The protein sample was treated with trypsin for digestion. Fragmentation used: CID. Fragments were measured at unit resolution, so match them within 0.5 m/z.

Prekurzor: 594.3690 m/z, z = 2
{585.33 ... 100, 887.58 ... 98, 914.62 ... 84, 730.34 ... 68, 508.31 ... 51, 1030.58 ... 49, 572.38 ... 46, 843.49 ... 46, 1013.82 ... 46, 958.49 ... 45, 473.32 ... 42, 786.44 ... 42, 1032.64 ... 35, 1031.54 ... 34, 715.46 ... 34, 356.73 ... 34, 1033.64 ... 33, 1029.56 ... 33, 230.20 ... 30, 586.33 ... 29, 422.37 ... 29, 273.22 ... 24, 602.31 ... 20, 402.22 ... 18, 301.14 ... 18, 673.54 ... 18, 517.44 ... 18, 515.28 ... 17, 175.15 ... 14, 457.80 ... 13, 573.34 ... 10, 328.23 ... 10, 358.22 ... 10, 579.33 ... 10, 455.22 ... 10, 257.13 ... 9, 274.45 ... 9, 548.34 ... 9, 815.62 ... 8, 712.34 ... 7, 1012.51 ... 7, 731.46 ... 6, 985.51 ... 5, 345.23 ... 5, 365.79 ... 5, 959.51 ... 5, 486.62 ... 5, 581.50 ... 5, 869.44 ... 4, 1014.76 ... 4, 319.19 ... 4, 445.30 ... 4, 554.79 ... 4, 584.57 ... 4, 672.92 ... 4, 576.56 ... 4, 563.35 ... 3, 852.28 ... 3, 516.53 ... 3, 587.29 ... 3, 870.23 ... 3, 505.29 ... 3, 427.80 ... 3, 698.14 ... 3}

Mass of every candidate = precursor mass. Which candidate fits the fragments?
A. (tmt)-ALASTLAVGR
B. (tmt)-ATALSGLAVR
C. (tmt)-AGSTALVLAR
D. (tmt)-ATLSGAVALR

Which one? B, (tmt)-ATALSGLAVR.

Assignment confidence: near certain
Ions assigned: 175.15 [y1], 257.13 [y2-NH3], 273.22 [a1], 301.14 [b1], 328.23 [y3-NH3], 345.23 [y3], 358.22 [y7++], 402.22 [b2], 445.30 [a3], 455.22 [b3-H2O], 473.32 [b3], 515.28 [y5], 585.33 [precursor-H2O++], 586.33 [b4], 587.29 [b4 iso1], 602.31 [y6], 712.34 [b6-H2O], 715.46 [y7], 730.34 [b6], 731.46 [b6 iso1], 786.44 [y8], 843.49 [b7], 869.44 [y9-H2O], 887.58 [y9], 914.62 [b8], 985.51 [a9]